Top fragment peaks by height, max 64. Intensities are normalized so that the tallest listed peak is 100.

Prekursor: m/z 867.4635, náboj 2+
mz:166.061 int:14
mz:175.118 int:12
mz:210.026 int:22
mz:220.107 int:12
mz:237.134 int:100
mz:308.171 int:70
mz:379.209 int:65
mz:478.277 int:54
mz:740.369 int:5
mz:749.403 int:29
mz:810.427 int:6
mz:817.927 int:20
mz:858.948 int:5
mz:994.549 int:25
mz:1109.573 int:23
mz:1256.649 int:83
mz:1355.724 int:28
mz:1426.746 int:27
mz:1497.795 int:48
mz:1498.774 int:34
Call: VHAAVFDAIQNQHKR (almost certain, 99%)
Mods: none; Intensity explained: 88%; Backbone bonds with an ion: 9 of 14; Protein's organism: Pseudomonas putida; Order taken from the database: A8-I9, Q10-K14
Peaks accounted for: 237.134 b2, 1256.649 y10, 308.171 b3, 379.209 b4, 478.277 b5, 1497.795 y13, 749.403 y13++, 1355.724 y11, 1426.746 y12, 994.549 y8, 1109.573 y9, 817.927 y14++, 175.118 y1, 810.427 y6, 740.369 b7, 858.948 precursor-NH3++

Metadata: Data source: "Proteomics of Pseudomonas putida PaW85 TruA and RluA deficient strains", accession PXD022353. Sampled organism(s): Pseudomonas putida KT2440. Sample details: strain: PaW85 (KT2440 isogenic); material: whole cells; genotype: wild type; medium: M9 glucose + casamino acids; time: mid-log phase. Cleaved with trypsin. The spectra were recorded on LTQ Orbitrap XL.